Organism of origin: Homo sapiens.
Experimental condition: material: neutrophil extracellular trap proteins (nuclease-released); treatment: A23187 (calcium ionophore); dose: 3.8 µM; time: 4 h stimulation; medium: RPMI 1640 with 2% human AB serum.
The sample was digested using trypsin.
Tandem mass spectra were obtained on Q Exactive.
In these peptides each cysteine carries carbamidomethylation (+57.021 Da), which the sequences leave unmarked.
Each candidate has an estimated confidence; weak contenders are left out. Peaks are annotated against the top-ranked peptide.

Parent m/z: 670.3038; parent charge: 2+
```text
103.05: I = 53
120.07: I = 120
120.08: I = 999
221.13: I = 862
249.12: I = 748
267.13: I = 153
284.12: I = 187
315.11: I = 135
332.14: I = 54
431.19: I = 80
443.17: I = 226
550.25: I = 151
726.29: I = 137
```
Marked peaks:
120.08: immonium F
221.13: a2
249.12: b2
443.17: internal PGCQ
284.12: internal PGE
267.13: y2
550.25: y5
315.11: internal PGC
120.07: y1
431.19: internal PGEF
Leading candidate: TFVPGCQPGEFT
Reliability: leaning
Measured neutral mass: 1338.593 Da